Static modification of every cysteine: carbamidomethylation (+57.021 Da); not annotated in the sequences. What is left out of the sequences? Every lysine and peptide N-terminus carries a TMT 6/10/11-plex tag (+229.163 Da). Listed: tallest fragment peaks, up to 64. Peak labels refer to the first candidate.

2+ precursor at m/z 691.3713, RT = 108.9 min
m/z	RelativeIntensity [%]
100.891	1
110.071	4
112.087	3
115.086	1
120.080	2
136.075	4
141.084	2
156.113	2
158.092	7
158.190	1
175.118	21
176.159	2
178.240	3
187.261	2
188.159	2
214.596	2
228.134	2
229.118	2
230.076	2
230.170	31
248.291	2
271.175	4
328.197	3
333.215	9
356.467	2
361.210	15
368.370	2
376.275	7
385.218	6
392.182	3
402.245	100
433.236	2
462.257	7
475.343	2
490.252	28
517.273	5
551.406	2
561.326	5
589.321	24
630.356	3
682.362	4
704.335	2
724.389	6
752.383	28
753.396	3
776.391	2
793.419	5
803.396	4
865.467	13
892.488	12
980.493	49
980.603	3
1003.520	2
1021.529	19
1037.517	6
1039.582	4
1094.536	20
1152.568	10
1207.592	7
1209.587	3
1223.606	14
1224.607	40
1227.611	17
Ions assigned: imm R-NH3 (112.087); imm Y (136.075); y1-NH3 (158.092); y1 (175.118); internal-GGI (228.134); internal-EV (229.118); internal-DGG (230.076); intact tag (230.170); y2-NH3 (271.175); y3-NH3 (328.197); a1 (333.215); b1 (361.210); y4-NH3 (385.218); internal-EVY (392.182); y4 (402.245); a2 (462.257); b2 (490.252); y5 (517.273); a3 (561.326); b3 (589.321); y6 (630.356); precursor-H2O^2 (682.362); a4 (724.389); b4 (752.383); y7-NH3 (776.391); y7 (793.419); b5 (865.467); y8 (892.488); b6 (980.493); y9-H2O (1003.520); y9 (1021.529); b7 (1037.517); b8 (1094.536)
Rank 1: MEVYLDGGIR - 99%
Chemical formula: C58[13C]4H101N14[15N]O18S | Mass error: +0.4 ppm | Backbone bonds with an ion: 9 of 9 | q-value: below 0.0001 | Order not shown by the fragments: none

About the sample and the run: The sample was sourced from Felis catus. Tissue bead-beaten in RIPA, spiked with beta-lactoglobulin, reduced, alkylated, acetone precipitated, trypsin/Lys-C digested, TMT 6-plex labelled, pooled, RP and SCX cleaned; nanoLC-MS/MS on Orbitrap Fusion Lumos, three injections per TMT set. The sample: material: kidney cortex. Cleavage enzyme: trypsin. Analysis was carried out on Orbitrap Fusion Lumos.